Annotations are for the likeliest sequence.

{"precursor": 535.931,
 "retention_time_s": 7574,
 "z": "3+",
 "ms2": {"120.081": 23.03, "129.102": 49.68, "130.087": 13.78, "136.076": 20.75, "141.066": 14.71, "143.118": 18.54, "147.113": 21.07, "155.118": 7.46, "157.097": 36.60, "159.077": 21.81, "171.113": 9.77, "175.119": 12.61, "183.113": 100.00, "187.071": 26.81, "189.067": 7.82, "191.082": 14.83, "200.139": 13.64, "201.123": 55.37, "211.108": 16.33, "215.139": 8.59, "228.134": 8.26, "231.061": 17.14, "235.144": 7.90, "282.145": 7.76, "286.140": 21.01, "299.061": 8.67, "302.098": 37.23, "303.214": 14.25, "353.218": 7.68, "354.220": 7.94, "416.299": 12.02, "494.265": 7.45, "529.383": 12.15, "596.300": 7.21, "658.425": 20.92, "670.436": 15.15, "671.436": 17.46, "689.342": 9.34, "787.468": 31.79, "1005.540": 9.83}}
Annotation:
| m/z | ion |
|---|---|
| 129.102 | y1-H2O |
| 130.087 | y1-NH3 |
| 147.113 | y1 |
| 200.139 | y3-NH3++ |
| 201.123 | a2 |
| 211.108 | b2-H2O |
| 282.145 | b3-H2O |
| 286.140 | VAD internal |
| 302.098 | ADD internal |
| 303.214 | y2 |
| 416.299 | y3 |
| 494.265 | y7-H2O++ |
| 529.383 | y4 |
| 596.300 | y9++ |
| 658.425 | y5 |
| 689.342 | y11++ |
| 787.468 | y6 |
| 1005.540 | y7 |
Interpretation: EVADDAW[Dioxidation]EELLRK (prob. 90%)
Modifications: dioxidation on W7
Molecular formula: C69H108N18O26
Calculated mass: 1604.7682 Da
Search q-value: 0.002
Species: Caenorhabditis elegans
Observed mass: 1604.771 Da
Residues whose order the peaks leave open: E1-V2, A3-D4, D5-A6

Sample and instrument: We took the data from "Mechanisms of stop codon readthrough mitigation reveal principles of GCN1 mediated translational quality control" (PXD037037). Species in the dataset: Caenorhabditis elegans and Homo sapiens. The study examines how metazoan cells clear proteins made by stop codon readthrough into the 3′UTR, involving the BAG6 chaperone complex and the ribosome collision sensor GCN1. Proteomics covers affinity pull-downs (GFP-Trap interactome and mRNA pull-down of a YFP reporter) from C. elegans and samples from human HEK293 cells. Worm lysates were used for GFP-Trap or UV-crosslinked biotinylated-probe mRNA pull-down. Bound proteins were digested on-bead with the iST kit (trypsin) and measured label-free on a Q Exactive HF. The peptides come from proteins digested with trypsin. The mass spectrometer used was Q Exactive HF, with HCD as the fragmentation method.